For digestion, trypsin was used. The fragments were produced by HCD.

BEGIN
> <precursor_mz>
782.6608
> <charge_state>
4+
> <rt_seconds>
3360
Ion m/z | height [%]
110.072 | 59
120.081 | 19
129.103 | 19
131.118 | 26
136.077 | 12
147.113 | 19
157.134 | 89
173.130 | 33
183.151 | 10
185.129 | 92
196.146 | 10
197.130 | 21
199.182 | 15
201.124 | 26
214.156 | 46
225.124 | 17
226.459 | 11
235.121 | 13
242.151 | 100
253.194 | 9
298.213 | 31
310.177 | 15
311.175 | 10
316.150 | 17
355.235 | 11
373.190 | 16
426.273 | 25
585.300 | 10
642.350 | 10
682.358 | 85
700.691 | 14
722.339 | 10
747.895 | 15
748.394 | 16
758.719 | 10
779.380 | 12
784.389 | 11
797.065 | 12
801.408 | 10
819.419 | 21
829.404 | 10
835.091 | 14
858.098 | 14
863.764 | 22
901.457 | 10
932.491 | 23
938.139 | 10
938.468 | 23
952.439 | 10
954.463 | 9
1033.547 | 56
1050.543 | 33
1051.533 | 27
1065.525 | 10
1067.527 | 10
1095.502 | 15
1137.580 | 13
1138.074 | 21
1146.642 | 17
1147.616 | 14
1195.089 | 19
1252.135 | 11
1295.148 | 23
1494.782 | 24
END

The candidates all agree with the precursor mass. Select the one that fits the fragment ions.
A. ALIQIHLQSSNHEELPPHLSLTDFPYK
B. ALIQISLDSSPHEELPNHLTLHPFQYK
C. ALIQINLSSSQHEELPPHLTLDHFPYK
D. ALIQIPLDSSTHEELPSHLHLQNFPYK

B. In terms of matched b and y ions, the counts are 9 for A, 23 for B, 9 for C and 8 for D.

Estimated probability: 0.99
Labelled peaks:
* 110.072 = immonium H
* 120.081 = immonium F
* 129.103 = y1-H2O
* 136.077 = immonium Y
* 147.113 = y1
* 157.134 = a2
* 173.130 = IS-CO internal
* 185.129 = b2
* 201.124 = IS internal
* 214.156 = IQ-CO internal
* 235.121 = PH internal
* 242.151 = IQ internal
* 298.213 = b3
* 310.177 = y2
* 316.150 = SLD internal
* 355.235 = LIQ internal
* 373.190 = PFQ internal
* 426.273 = b4
* 585.300 = y4
* 642.350 = y10^2
* 682.358 = y5
* 700.691 = y17^3
* 747.895 = y12^2
* 748.394 = y12^2 iso1
* 758.719 = y19^3
* 797.065 = y20^3
* 819.419 = y6
* 863.764 = y22^3
* 901.457 = y23^3
* 932.491 = y7
* 1033.547 = y8
* 1050.543 = y17^2
* 1137.580 = y19^2
* 1138.074 = y19^2 iso1
* 1146.642 = y9
* 1195.089 = y20^2
* 1295.148 = y22^2
* 1494.782 = y12